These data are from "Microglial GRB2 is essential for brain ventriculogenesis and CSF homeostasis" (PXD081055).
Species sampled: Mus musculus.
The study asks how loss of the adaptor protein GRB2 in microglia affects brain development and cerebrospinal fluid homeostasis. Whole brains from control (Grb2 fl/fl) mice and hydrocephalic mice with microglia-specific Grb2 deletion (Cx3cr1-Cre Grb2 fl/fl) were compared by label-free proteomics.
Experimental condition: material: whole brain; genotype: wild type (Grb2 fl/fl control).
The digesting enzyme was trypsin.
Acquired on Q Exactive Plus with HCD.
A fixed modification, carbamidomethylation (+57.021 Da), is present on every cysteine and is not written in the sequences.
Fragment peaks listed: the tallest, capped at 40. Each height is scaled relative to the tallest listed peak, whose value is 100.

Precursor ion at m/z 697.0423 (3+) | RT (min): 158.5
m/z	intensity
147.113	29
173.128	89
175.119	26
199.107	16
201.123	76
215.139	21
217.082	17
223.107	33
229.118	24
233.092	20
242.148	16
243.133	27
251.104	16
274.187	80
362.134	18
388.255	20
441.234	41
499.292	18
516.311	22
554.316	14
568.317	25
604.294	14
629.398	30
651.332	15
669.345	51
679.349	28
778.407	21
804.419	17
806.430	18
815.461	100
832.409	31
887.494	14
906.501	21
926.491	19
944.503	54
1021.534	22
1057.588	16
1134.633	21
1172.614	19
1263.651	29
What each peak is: 147.11 y1, 388.26 y3, 516.31 y4, 629.40 y5, 815.46 y7, 944.50 y8, 1057.59 y9, 1172.61 y10, 201.12 b2, 804.42 b7, 499.29 y4-NH3, 926.49 y8-H2O, 806.43 y14-NH3++, 173.13 a2, 199.11 internal PT, 215.14 internal TL, 229.12 internal ID, 242.15 internal LQ, 243.13 internal LE, 441.23 internal PTLE, 554.32 internal PTLEI, 669.35 internal PTLEID
Sequence: SIYPTLEIDIEGELQQLK (99%)
PTMs: none
Molecular formula: C94H153N21O32
Calculated monoisotopic mass: 2088.0991 Da
Precursor error: +2.9 ppm
Matched intensity: 62%
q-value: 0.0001
Taxon: Mus musculus
Observed mass: 2088.105 Da
Residues whose order the peaks leave open: S1-I2, Y3-E7, G12-E13, Q16-L17